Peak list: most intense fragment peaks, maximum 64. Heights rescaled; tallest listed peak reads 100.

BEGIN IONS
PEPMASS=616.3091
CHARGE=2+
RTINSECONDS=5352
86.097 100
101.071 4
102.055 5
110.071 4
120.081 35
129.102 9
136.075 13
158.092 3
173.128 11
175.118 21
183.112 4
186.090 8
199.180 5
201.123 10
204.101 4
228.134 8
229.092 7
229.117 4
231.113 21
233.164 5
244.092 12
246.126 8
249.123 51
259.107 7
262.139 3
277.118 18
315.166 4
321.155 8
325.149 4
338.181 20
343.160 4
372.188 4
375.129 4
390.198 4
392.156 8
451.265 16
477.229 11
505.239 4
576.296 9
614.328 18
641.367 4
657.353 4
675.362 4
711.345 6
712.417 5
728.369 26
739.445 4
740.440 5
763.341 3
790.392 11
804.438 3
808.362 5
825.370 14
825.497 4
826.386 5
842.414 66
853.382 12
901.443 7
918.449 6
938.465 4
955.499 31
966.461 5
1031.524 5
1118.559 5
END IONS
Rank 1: EFINNYLYR
Confidence in the match: 99%
PTMs: none
Elemental formula: C58H82N14O16
Error: +0.3 ppm
Share of listed intensity explained: 65%
Bond coverage: 7 of 8
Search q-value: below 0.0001
Protein: AFG3 (MEDL_41286, A0A8S3T435)
Taxon: Mytilus edulis
Observed mass: 1230.604 Da
Stretches of unproven order: E1-F2
What each peak is: imm. L/I at 86.10 | y6 at 842.41 | a2 at 249.12 | imm. F at 120.08 | y7 at 955.50 | y5 at 728.37 | y1 at 175.12 | y2 at 338.18 | y4 at 614.33 | b2 at 277.12 | y3 at 451.27 | imm. Y at 136.08 | y2-NH3 at 321.16 | internal-IN at 228.13 | internal-NNY at 392.16 | internal-NN at 229.09 | b2-H2O at 259.11 | y5-NH3 at 711.35 | a1 at 102.06 | y7-NH3 at 938.47 | b3 at 390.20 | internal-INNY at 505.24 | b3-H2O at 372.19 | b6-H2O at 763.34 | y1-NH3 at 158.09
Looks chimeric with: ISLQDVVSQDK, 2+, precursor 616.33. Ions: b2 at 201.12 | y2 at 262.14 | y4 at 477.23 | y5 at 576.30 | y6 at 675.36 | y7 at 790.39 | y8 at 918.45 | y10 at 1118.56

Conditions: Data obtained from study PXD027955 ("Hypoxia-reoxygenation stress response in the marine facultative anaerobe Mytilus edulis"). The sample material stems from Mytilus edulis. The sample: material: digestive gland mitochondria; extract: phosphoprotein enrichment; treatment: normoxic control. Protease: trypsin. Mass spectrometer used: Q Exactive.